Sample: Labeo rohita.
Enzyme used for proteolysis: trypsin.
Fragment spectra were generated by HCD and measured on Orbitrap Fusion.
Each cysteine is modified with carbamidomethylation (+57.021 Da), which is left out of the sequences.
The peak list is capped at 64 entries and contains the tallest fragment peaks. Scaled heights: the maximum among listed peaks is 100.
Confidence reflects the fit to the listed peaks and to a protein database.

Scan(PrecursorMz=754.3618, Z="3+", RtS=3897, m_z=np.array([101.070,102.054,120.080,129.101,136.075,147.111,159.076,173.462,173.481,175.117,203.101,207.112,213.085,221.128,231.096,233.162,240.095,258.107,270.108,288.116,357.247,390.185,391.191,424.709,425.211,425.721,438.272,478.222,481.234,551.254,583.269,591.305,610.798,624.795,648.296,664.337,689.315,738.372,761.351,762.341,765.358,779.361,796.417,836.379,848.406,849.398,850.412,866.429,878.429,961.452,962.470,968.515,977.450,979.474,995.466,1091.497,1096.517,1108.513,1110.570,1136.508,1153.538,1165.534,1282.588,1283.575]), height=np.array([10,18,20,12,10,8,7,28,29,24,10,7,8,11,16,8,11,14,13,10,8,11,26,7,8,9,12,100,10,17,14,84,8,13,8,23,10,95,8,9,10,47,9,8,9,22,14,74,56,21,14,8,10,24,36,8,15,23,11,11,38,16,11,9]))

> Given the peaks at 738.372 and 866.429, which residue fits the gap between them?
With a residue mass of 128.059, glutamine (Q) matches the gap of 128.057.

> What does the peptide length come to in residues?
20 amino acid residues.

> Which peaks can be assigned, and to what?
101.07 Q immonium, 102.05 E immonium, 120.08 F immonium, 159.08 int(GT), 175.12 y1+, 203.10 int(TE-CO), 213.09 int(TE-H2O), 231.10 int(TE), 240.10 int(EQ-H2O), 258.11 int(EQ), 270.11 int(TEG-H2O), 288.12 int(TEG), 390.19 b7++, 391.19 y3+, 424.71 y7-H2O++, 425.21 y7-NH3++, 478.22 y4+, 481.23 b9-H2O++, 551.25 b5+, 583.27 b11++, 591.31 y5+, 624.80 b12-H2O++, 664.34 b6+, 689.32 b13-H2O++, 738.37 y6+, 761.35 b7-H2O+, 762.34 b14++, 779.36 b7+, 849.40 y7-NH3+, 866.43 y7+, 878.43 b8+, 977.45 y8-H2O+, 979.47 b9+, 995.47 y8+, 1091.50 b10-NH3+, 1096.52 y9+, 1108.51 b10+, 1136.51 y10-NH3+, 1153.54 y10+, 1165.53 b11+, 1282.59 y11+

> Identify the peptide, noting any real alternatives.
  LGEHNIDVTEGTEQFISSER: confident, 99%